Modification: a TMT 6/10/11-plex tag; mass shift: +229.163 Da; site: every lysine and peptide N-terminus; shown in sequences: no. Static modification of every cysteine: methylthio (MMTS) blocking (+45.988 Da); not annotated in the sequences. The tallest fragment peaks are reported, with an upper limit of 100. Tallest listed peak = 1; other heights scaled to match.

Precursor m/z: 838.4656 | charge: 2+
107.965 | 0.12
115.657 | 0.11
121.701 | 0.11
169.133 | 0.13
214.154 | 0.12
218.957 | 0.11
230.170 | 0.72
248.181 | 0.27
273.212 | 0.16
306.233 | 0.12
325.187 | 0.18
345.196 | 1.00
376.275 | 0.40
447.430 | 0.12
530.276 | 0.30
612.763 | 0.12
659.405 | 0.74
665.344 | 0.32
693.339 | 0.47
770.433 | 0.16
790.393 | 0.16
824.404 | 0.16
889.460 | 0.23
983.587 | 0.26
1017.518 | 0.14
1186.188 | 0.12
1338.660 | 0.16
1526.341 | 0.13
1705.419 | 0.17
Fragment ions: y1 (376.275), y3 (659.405), y6 (983.587), b1 (345.196), b4 (530.276), b5 (693.339), b6 (790.393), b7 (889.460), b8 (1017.518), y4-NH3 (770.433), a5 (665.344), int(PVQ) (325.187), whole tag (230.170)
Proposed sequence: N[+0.9840]GAGYPVQPWK (high, 99%)
Mods: deamidation on N1
Calculated monoisotopic mass: 1674.9135 Da
Explained intensity: 70%
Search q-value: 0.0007
Source protein: 2'-5' oligoadenylate synthase (OAS2, G1TAA7)
Residues: 669-679
Protein's organism: Oryctolagus cuniculus
Precursor neutral mass: 1674.917 Da
Order taken from the database: G2-G4, P9-W10

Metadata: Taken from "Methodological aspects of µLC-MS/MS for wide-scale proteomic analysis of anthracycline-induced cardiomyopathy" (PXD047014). The sample was taken from Oryctolagus cuniculus. Sample conditions: strain: New Zealand White; material: left ventricular myocardium; tmt channels: daunorubicin-treated and saline control, 3 animals each. The proteins underwent trypsin digestion. Data were collected with HCD fragmentation on Q Exactive.